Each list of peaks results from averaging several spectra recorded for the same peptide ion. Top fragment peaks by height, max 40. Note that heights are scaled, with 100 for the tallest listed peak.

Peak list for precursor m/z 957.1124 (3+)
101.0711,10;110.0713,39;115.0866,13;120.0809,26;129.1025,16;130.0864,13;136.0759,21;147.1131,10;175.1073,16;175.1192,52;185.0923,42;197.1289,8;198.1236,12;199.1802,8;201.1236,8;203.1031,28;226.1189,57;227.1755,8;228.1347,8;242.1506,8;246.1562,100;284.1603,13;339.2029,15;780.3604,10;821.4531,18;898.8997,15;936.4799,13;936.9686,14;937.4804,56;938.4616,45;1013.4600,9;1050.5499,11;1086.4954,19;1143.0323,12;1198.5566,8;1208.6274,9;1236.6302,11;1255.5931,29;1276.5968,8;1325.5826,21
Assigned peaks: 101.0711 Q immonium; 110.0713 H immonium; 120.0809 F immonium; 136.0759 Y immonium; 175.1073 a2+; 175.1192 y1+; 185.0923 b2-H2O+; 197.1289 internal VP; 198.1236 internal PQ-CO; 201.1236 internal TV; 203.1031 b2+; 226.1189 internal PQ; 228.1347 internal IGG; 242.1506 internal QI; 246.1562 y2+; 284.1603 b3-H2O+; 339.2029 internal PQI; 821.4531 y7+; 936.4799 y8+; 1276.5968 b11-H2O+; 1325.5826 y12+
What it could be:
1. TTVPQIFID[Phospho]AQHIGGC[Carbamidomethyl]DDLYALDAR: 90%
PTMs: phosphorylation on D9 and carbamidomethylation on C16 | Elemental formula: C122H190N33O43PS | Theoretical neutral mass: 2868.3154 Da | Explained intensity: 62% | Backbone bonds with an ion: 6 of 24 | Protein match: Glutaredoxin 3 (grxC, P0AC62) | Position in protein: 51-75 | Species: Escherichia coli | Residues the ladder does not order: V3-I13, G14-D17, L19-D23

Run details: Derived from Escherichia coli. The peptide ions were fragmented by HCD.